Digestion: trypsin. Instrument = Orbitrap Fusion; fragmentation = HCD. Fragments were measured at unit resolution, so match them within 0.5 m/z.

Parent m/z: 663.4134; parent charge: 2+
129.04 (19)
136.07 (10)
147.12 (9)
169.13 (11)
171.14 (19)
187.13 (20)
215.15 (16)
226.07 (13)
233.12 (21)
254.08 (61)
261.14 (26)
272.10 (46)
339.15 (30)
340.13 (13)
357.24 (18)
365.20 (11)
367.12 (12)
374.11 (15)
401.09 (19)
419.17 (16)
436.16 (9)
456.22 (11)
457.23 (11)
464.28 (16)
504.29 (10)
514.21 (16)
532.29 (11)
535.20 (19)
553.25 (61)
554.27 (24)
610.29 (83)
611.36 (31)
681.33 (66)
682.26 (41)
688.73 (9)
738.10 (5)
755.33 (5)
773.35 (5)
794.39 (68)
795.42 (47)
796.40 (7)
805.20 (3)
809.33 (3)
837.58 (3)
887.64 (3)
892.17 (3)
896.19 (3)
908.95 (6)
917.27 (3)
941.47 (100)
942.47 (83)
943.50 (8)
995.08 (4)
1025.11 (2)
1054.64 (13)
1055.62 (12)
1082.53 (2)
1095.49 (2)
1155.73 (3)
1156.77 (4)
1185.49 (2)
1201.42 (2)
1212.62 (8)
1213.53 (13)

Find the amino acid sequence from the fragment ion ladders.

The precursor is at m/z 663.4134, its charge is 2+, and its neutral mass is 1324.812 Da.

y series (read from the C-terminus; start 19.018, water plus a proton):
y1 147.12: +128.10 = K/Q
y? 456.22: +309.10 = a gap, left open
y? 553.25: +97.03 = P
y? 610.29: +57.04 = G
y? 681.33: +71.04 = A
y? 794.39: +113.06 = L/I
y? 941.47: +147.08 = F
y? 1054.64: +113.17 = L/I
y? 1155.73: +101.09 = T
y? 1212.62: +56.89 = G
Beyond the last y ion, up to the whole peptide (MH+): 113.20 = L/I

From a start of one proton (1.007), the b ions read from the N-terminal end:
b2 171.14: +170.13 = perhaps A + V, or G + L/I (order unknown)
b3 272.10: +100.96 = T
b5 532.29: +260.19 = perhaps E + M, or F + L/I, or L/I + M(+15.99), or P + Y (order unknown)
b? 773.35: +241.06 = perhaps K/Q + L/I (order unknown)

These singly charged ions give only part of the sequence: LGTLFLAGP<gap 309.10>(K/Q). Read L as L or I.

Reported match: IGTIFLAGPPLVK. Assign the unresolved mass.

The gap of 309.10 is PLV, calculated 309.205.
Peptide mass: 1324.812 Da (calculated).

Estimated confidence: firm
Peak labels:
* 941.47 = y9
* 610.29 = y6
* 794.39 = y8
* 681.33 = y7
* 553.25 = y5
* 254.08 = b3-18
* 272.10 = b3
* 611.36 = y6 isotope
* 554.27 = y5 isotope
* 129.04 = y1-18
* 535.20 = y5-18
* 171.14 = b2
* 357.24 = a4
* 514.21 = b5-18
* 1054.64 = y10
* 367.12 = b4-18
* 456.22 = y4
* 532.29 = b5
* 504.29 = a5
* 147.12 = y1
* 1212.62 = y12
* 755.33 = b8-18
* 773.35 = b8
* 1155.73 = y11